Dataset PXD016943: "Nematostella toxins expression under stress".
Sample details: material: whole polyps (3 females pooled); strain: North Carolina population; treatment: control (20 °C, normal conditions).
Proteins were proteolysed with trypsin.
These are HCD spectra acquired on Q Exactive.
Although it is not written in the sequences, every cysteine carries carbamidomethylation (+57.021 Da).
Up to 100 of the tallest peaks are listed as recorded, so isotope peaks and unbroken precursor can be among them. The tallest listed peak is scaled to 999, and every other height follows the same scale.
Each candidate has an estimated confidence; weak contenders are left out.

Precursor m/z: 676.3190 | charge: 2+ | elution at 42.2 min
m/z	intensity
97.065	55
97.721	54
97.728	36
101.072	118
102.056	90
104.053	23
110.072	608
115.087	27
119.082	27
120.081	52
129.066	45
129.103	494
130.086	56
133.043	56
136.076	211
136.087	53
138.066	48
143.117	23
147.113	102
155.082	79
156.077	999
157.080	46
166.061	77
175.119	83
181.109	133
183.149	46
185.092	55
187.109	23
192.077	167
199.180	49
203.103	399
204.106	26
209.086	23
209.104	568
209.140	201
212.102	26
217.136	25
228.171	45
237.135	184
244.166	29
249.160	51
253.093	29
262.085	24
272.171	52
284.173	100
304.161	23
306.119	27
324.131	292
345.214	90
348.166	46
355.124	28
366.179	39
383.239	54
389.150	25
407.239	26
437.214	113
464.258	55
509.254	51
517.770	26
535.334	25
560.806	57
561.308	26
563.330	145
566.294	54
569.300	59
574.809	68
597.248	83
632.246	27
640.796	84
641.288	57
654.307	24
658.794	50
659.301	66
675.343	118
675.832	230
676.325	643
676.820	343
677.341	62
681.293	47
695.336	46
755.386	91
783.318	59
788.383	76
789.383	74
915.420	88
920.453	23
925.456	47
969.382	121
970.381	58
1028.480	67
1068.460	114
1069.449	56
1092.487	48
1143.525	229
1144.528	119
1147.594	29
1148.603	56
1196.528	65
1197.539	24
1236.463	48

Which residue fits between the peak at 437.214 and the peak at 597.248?
The gap equals 160.034 and corresponds to cysteine (C) with carbamidomethylation, which has a residue mass of 160.031.

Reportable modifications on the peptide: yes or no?
The answer is no.

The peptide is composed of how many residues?
It contains 11 residues.

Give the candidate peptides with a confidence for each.
AHDLCWGEVKH, high

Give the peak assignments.
y1: 156.077
imm(H): 110.072
b2: 209.104
b3: 324.131
y9: 1143.525
a2: 181.109
b8: 969.382
y9 isotope: 1144.528
b9: 1068.460
b4: 437.214
y2: 284.173
y6: 755.386
imm(E): 102.056
y7: 915.420
y10++: 640.796
b5: 597.248
y8: 1028.480
b10: 1196.528
y5: 569.300
b6: 783.318
b8 isotope: 970.381
imm(C(cam)): 133.043
y3: 383.239
y1-H2O: 138.066
y1 isotope: 157.080
internal VK: 228.171
internal HDL: 366.179
internal HD: 253.093
b3-H2O: 306.119
internal DLC: 389.150
b10 isotope: 1197.539

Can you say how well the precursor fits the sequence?
From the calculated m/z, 676.3142, an error of +7.1 ppm follows.